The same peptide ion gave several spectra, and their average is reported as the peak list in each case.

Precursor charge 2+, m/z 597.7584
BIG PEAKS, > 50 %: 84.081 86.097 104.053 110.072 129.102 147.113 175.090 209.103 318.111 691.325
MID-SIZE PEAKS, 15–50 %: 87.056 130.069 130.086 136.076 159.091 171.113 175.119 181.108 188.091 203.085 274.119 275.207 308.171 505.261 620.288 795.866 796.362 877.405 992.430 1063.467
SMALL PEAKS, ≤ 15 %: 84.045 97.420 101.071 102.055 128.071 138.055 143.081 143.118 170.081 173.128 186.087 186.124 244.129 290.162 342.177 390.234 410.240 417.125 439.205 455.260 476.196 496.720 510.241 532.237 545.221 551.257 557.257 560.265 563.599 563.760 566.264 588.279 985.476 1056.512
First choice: MADWAN[Deamidated]DDKK
How sure: confident, 99%
Competing matches: -
Modified residues: deamidation on N6
Backbone bonds with an ion: 9 of 9
From protein: Ketol-acid reductoisomerase (NADP(+)) (ilvC, P05793)
Residues: 317-326
Species: Escherichia coli
Interpreted peaks: 84.081 is Imm-K-NH3; 104.053 is Imm-M; 129.102 is y(1)-H2O; 130.086 is y(1)-NH3; 147.113 is y(1); 159.091 is Imm-W; 175.090 is a(2); 203.085 is b(2); 244.129 is internal DK; 275.207 is y(2); 318.111 is b(3); 390.234 is y(3); 417.125 is internal AN[Deamidated]DD; 439.205 is y(7)^2+; 496.720 is y(8)^2+; 505.261 is y(4); 532.237 is y(9)^2+; 620.288 is y(5); 691.325 is y(6); 877.405 is y(7); 992.430 is y(8); 1063.467 is y(9)

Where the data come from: Sample species: Escherichia coli. These are HCD spectra.